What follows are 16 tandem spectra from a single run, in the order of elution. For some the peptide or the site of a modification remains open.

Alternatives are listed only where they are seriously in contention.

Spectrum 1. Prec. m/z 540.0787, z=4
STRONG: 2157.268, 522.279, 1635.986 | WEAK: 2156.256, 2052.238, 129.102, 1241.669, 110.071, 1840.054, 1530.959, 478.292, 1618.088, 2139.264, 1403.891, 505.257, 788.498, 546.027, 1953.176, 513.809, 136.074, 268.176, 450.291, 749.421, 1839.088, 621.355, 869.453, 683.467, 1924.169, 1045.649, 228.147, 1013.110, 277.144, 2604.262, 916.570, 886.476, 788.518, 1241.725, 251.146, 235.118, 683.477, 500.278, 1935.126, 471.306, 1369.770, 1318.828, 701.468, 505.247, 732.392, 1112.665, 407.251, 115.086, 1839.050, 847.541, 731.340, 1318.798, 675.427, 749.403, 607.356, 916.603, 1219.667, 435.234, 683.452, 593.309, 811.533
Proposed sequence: RHLDARHLIEKSVRKIVS
Chance of being right: 0.99
Could also be: nothing close
Peak annotations: imm. H (110.071); b2-NH3 (277.144); b3 (407.251); b7-NH3 2+ (435.234); y8-NH3 2+ (450.291); internal-KSVR (471.306); internal-ARHL (478.292); b8 2+ (500.278); b4-NH3 (505.247); b4 (522.279); y14 3+ (546.027); b5 (593.309); b10 2+ (621.355); y6-H2O (683.452); y6 (701.468); b6-NH3 (732.392); b6 (749.421); y7 (788.498); b7-NH3 (869.453); b7 (886.476); y8 (916.603); y9 (1045.649); b9 (1112.665); b10 (1241.669); b11 (1369.770); y14 (1635.986); b15 (1840.054); b16-H2O (1935.126); b16 (1953.176); b17 (2052.238); prec (2157.268)

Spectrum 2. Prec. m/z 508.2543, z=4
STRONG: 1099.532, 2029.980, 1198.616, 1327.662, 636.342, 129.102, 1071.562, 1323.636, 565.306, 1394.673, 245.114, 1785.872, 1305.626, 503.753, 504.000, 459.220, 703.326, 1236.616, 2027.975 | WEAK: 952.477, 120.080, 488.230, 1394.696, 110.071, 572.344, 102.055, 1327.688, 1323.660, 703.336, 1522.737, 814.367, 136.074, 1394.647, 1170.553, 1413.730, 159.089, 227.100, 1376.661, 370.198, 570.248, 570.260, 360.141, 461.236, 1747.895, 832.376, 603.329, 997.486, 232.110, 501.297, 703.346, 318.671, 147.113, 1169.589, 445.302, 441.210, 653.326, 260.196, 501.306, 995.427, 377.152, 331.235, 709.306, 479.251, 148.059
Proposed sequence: SKHLHYWFVESQKDPE
Chance of being right: 0.98
Could also be: nothing close
Peak annotations: imm. E (102.055); imm. H (110.071); imm. F (120.080); imm. Y (136.074); y1 (148.059); imm. W (159.089); y2-H2O (227.100); y2 (245.114); y3 (360.141); internal-SQKD (459.220); y4 (488.230); prec-H2O 4+ (503.753); prec-NH3 4+ (504.000); b5 (603.329); y6 (703.326); y7-H2O (814.367); y7 (832.376); b7 (952.477); a8 (1071.562); b8 (1099.532); b9 (1198.616); b10 (1327.662); b14 (1785.872); prec (2029.980)
Probable second peptide in the scan: LKENERFFGDSAASM[+15.9949]AIK (4+), giving y1 (147.113); y2 (260.196); y3 (331.235); y5 (565.306); y6 (636.342); b10 (1236.616); b11 (1323.636); b12 (1394.673)

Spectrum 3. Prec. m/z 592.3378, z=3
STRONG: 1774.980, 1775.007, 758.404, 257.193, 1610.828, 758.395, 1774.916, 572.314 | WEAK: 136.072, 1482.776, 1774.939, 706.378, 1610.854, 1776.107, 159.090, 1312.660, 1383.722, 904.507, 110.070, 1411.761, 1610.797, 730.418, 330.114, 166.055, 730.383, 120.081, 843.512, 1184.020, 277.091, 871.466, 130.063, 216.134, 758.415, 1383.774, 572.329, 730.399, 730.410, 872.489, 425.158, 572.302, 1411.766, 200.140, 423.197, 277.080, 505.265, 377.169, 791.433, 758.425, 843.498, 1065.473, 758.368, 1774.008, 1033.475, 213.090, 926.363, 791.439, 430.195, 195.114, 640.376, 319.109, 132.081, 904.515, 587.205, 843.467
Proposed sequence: RGTLSGWILSKAKKDD
Chance of being right: 0.90
Could also be: nothing close
Peak annotations: imm. W (159.090); y3 (377.169); y4 (505.265); b6 (572.314); a7 (730.399); b7 (758.395); y7 (791.433); b8 (871.466); y8 (904.507); prec (1774.980)

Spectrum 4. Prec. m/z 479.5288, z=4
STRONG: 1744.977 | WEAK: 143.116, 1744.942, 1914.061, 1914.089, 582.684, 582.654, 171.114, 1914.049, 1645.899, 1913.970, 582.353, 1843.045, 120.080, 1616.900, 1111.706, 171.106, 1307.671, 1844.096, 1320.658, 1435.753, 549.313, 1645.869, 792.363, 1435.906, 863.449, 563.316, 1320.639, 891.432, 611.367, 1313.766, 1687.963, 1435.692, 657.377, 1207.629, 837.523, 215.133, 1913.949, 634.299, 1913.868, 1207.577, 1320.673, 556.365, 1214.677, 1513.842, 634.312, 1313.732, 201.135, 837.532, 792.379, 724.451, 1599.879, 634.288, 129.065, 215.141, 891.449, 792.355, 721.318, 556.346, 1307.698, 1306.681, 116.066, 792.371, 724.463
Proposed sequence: AVGAFRSDSAVLLRTRPV
Chance of being right: 0.90
Could also be: nothing close
Peak annotations: imm. F (120.080); internal-GA (129.065); a2 (143.116); b2 (171.114); y2 (215.141); y10 2+ (556.346); y15 3+ (563.316); y16 3+ (582.353); y16 3+ M+1 (582.684); y5-NH3 (611.367); y12 2+ (657.377); y6-NH3 (724.451); y7-NH3 (837.532); a9 (863.449); b9 (891.432); y10 (1111.706); y12 (1313.766); y14-NH3 (1599.879); y14 (1616.900); y15 (1687.963); y16 (1744.977); y17 (1844.096)

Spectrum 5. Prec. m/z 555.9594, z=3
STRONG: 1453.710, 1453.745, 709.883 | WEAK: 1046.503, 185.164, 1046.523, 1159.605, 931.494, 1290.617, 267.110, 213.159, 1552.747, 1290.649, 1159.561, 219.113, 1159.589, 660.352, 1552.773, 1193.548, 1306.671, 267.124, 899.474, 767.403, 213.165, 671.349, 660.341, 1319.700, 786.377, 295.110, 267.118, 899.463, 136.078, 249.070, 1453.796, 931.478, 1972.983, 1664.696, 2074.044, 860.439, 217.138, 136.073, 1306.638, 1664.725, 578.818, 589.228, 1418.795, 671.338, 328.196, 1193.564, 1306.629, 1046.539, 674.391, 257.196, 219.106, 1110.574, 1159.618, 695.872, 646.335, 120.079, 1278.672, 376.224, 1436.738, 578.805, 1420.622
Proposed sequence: IVYMIDAADREKIE
Chance of being right: 0.99
Could also be: nothing close
Peak annotations: imm. Y (136.078); a2 (185.164); b2 (213.159); b3 (376.224); y5 (674.391); y7 (860.439); y8 (931.478); y9 (1046.503); y10 (1159.589); y11 (1290.649); y12 (1453.710); y13 (1552.773)

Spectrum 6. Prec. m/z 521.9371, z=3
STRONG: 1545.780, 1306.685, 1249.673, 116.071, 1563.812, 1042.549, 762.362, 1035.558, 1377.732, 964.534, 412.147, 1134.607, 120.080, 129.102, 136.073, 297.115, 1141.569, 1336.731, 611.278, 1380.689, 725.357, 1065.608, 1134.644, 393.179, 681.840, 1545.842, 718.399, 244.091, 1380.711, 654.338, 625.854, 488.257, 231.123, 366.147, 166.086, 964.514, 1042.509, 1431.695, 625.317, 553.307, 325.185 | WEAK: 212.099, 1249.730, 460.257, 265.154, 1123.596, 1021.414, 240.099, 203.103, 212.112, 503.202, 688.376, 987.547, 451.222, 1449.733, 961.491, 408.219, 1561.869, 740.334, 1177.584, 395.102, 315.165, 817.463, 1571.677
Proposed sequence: EGAGDVAFVKHSTVF
Chance of being right: 0.99
Could also be: nothing close
Peak annotations: imm. F (120.080); y1 (166.086); b3-H2O (240.099); internal-AGD (244.091); y2 (265.154); b4-H2O (297.115); b5-H2O (412.147); y6 (718.399); y7 (817.463); y8 (964.534); y9 (1035.558); y10 (1134.644); y11 (1249.673); y12 (1306.685); y13 (1377.732); b14-H2O (1380.689); prec (1563.812)

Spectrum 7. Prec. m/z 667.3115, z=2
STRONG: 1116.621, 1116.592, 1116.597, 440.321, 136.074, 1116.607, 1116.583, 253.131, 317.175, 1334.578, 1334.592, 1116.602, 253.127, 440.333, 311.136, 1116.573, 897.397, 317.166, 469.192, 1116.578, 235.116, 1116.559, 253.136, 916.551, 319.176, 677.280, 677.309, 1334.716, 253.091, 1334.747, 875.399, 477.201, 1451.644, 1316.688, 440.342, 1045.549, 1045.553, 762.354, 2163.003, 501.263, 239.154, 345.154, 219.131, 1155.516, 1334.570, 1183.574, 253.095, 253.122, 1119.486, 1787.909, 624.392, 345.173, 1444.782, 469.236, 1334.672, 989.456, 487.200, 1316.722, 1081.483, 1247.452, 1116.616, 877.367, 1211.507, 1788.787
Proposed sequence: TGWLDHWGQPH
Chance of being right: 0.90
Could also be: nothing close
Peak annotations: y2-H2O (235.116); y2 (253.131); b3 (345.154); y8 (989.456); b9 (1081.483)

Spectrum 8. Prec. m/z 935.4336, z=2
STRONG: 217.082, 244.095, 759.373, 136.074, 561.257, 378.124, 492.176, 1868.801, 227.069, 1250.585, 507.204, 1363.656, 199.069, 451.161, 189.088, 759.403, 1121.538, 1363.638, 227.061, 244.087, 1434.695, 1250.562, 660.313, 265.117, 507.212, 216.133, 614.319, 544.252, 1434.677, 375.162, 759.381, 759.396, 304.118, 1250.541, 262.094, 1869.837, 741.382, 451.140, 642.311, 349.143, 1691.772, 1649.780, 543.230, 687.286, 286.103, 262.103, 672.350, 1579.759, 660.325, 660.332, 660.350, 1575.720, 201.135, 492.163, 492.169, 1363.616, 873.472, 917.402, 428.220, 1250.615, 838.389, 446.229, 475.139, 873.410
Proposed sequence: SKETDVVNFDDIASSEN
Chance of being right: 0.99
Could also be: nothing close
Peak annotations: b2 (216.133); y2-H2O (244.095); y2 (262.103); internal-SSE-H2O (286.103); internal-SSE (304.118); y3 (349.143); internal-FDD (378.124); b4-H2O (428.220); b4 (446.229); internal-NFDD (492.176); y5 (507.204); b5-H2O (543.230); b5 (561.257); b6-H2O (642.311); b6 (660.325); b7-H2O (741.382); b7 (759.381); b8 (873.410); b11 (1250.562); b12 (1363.638); b13 (1434.677); prec (1869.837)

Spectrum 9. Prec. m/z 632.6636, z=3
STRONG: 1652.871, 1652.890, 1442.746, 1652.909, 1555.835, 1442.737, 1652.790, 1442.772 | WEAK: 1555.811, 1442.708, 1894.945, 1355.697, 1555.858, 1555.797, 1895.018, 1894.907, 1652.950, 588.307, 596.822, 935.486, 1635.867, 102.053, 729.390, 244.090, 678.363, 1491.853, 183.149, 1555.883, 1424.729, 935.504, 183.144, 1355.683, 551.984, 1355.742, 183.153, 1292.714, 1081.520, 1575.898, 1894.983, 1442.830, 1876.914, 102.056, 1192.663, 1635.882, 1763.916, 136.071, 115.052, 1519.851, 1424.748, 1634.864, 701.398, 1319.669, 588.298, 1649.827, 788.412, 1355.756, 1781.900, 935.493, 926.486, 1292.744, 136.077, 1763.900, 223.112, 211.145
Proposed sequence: GGEPLSYTRFSLARQVD
Chance of being right: 0.99
Could also be: nothing close
Peak annotations: imm. E (102.056); b2 (115.052); imm. Y (136.077); b3 (244.090); y5 (588.307); y10 2+ (596.822); y11 2+ (678.363); y6 (701.398); y7 (788.412); y8 (935.493); y10 (1192.663); y11 (1355.697); y12-H2O (1424.729); y12 (1442.737); y13 (1555.811); y14-H2O (1634.864); y14-NH3 (1635.867); y14-H2O M+1 (1635.882); y14 (1652.871); y15-H2O (1763.900); y15 (1781.900)

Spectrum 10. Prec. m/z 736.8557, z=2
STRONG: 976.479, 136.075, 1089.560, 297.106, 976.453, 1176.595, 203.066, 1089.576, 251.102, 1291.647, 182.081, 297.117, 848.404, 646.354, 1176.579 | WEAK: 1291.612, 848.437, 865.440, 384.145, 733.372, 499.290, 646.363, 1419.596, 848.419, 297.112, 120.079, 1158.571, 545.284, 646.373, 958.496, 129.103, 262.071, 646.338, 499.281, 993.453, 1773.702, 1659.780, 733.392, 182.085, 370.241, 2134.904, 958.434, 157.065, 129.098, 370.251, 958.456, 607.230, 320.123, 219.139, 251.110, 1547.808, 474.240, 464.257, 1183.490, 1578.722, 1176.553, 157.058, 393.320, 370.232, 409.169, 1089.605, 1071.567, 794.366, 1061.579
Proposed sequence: WGYRREAGISDY
Chance of being right: 0.80
Could also be: AGEIKGFTGIDSDY (confidence 0.05); something unlisted (confidence 0.15)
Peak annotations, assuming the first: imm. Y (136.075); y1 (182.081); y2 (297.106); y3 (384.145); b9 2+ (545.284); b6 (848.419); b8-H2O (958.456); b8 (976.479); a9 (1061.579); b9-H2O (1071.567); b9 (1089.560); b10-H2O (1158.571); b10 (1176.595); b11 (1291.612)

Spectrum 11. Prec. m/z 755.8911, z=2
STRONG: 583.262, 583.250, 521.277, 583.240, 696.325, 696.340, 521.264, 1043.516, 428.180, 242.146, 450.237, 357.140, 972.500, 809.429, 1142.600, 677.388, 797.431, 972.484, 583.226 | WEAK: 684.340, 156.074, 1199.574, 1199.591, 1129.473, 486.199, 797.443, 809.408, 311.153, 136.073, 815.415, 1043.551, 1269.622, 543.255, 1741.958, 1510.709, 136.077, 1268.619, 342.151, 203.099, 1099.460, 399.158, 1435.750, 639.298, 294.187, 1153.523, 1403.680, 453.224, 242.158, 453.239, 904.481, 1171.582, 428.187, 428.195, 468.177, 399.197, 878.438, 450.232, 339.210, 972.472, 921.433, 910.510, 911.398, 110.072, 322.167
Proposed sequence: EPIQAYIIPSGDAH
Chance of being right: 0.99
Could also be: nothing close
Peak annotations: imm. H (110.072); imm. Y (136.077); y1 (156.074); b3-H2O (322.167); y3 (342.151); internal-PSGD (357.140); y4 (399.158); internal-PSGDA (428.180); b4-H2O (450.237); y5-H2O (468.177); y5 (486.199); b5-H2O (521.277); y6 (583.250); b6-H2O (684.340); y7 (696.325); b7-H2O (797.431); y8 (809.408); b7 (815.415); b8-H2O (910.510); y9 (972.484); y10 (1043.516); y11-H2O (1153.523); y11 (1171.582)

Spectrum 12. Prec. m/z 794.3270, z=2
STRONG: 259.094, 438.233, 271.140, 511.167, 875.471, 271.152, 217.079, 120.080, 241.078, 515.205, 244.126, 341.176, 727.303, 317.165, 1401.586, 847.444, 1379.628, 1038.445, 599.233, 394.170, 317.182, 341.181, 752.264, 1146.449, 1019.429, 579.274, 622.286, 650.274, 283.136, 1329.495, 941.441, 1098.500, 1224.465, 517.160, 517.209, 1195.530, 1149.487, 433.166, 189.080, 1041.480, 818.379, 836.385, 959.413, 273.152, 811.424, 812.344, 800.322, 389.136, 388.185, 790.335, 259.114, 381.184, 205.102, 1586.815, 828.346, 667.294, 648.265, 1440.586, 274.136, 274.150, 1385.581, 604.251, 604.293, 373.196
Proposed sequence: EDGKGYWSDWSEE
Chance of being right: 0.90
Could also be: nothing close
Peak annotations: a2 (217.079); y2-H2O (259.094); b10-NH3 2+ (604.251); a6 (622.286); b6 (650.274); y6 (752.264); b7-H2O (818.379); b7 (836.385); b9 (1038.445); b10 (1224.465); b12 (1440.586)

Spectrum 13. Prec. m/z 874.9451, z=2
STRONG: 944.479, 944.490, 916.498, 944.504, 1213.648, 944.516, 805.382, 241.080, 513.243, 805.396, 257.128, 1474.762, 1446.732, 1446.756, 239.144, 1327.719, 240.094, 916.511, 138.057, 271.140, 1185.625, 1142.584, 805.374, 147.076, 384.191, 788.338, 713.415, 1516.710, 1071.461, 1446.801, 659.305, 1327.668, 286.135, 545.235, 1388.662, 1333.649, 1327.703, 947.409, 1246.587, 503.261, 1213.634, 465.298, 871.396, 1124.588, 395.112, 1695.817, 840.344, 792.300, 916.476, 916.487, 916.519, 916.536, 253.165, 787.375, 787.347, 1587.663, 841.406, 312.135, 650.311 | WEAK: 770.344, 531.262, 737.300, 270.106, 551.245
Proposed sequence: DAVLRFNGAPTANFQQ
Chance of being right: 0.90
Could also be: nothing close
Peak annotations: y1 (147.076); y2-H2O (257.128); b3 (286.135); internal-PTAN (384.191); internal-PTANF (531.262); internal-PTANFQ (659.305); y7-H2O (787.375); y7-NH3 (788.338); y7 (805.382); a9 (916.498); b9 (944.490); b11-H2O (1124.588); b11 (1142.584); a12 (1185.625); b12 (1213.634); b13 (1327.668); y12-NH3 (1333.649); y13-NH3 (1446.732); b14 (1474.762)

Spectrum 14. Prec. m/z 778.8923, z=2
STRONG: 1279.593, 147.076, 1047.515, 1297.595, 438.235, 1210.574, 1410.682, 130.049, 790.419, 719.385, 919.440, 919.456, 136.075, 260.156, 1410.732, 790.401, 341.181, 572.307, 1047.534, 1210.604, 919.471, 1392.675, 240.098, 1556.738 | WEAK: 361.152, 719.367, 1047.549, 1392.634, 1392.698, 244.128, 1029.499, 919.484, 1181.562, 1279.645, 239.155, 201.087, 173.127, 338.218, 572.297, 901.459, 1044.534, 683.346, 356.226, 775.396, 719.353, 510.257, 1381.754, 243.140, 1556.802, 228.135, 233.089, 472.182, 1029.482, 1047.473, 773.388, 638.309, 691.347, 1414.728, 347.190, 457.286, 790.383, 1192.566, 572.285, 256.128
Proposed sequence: KNLTDFAEQYSIQ
Chance of being right: 0.99
Could also be: nothing close
Peak annotations: y1-NH3 (130.049); imm. Y (136.075); y1 (147.076); internal-AE (201.087); internal-NL (228.135); b2 (243.140); y2 (260.156); b3-H2O (338.218); y3 (347.190); b3 (356.226); b4 (457.286); y4 (510.257); b5 (572.307); y5 (638.309); b6 (719.367); b7-NH3 (773.388); b7 (790.401); b8-H2O (901.459); b8 (919.456); b9-H2O (1029.499); b9 (1047.515); b10-H2O (1192.566); b10 (1210.574); b11-H2O (1279.593); b11 (1297.595); b12-H2O (1392.675); b12 (1410.682); prec (1556.738)

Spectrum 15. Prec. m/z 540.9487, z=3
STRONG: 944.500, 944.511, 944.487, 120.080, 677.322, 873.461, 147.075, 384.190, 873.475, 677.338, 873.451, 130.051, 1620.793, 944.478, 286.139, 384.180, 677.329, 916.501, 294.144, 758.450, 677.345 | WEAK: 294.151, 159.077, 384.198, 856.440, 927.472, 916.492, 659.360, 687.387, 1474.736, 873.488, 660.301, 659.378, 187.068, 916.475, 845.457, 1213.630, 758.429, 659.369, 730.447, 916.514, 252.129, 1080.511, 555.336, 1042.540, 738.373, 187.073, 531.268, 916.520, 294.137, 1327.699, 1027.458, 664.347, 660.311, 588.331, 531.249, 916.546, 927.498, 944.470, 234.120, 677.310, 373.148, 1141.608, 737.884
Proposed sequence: DAVLRFNGAPTANFQ
Chance of being right: 0.99
Could also be: nothing close
Peak annotations: imm. F (120.080); y1-NH3 (130.051); y1 (147.075); a2 (159.077); b2 (187.073); b3 (286.139); y2 (294.144); internal-PTAN (384.190); b5 (555.336); y12-H2O 2+ (659.360); y6-NH3 (660.301); b13 2+ (664.347); y6 (677.322); b14 2+ (737.884); b14 2+ M+1 (738.373); a8 (845.457); b8-NH3 (856.440); b8 (873.461); a9 (916.501); b9-NH3 (927.472); b9 (944.500); b12 (1213.630); b13 (1327.699); b14 (1474.736)

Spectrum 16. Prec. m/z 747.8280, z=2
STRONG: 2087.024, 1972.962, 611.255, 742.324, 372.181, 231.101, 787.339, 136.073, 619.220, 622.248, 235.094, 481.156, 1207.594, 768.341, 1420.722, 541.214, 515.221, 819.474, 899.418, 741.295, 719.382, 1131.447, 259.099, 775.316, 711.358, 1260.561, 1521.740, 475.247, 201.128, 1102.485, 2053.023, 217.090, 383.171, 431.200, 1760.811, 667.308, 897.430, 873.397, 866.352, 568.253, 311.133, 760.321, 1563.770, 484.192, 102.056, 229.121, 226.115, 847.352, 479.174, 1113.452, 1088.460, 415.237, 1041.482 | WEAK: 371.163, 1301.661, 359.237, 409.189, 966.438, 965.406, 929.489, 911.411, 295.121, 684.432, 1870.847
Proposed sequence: EELEQMLDSGQSE
Chance of being right: 0.99
Could also be: nothing close
Peak annotations: a1 (102.056); y2-H2O (217.090); a2 (231.101); y2 (235.094); b2 (259.099); b3 (372.181); b5-H2O (611.255); y6 (622.248); b6-H2O (742.324); b6 (760.321); y8 (866.352); b7 (873.397); b11 (1260.561)

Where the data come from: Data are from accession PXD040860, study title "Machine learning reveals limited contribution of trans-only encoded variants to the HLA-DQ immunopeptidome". The origin of the sample is Homo sapiens. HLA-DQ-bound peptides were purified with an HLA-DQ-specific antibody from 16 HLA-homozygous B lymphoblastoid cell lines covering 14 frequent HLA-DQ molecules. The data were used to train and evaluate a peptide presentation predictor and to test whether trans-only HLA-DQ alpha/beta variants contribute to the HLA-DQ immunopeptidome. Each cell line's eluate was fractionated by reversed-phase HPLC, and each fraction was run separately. The sample: run type: fraction series; strain: IHW09061; material: HLA-homozygous B lymphoblastoid cells; medium: RPMI with 15% fetal bovine serum and sodium pyruvate; extract: HLA-DQ-bound peptides (SPVL3 antibody affinity eluate); fraction: RP-HPLC fraction 21. Sample preparation did not include digestion with a protease. The data come from TripleTOF 5600.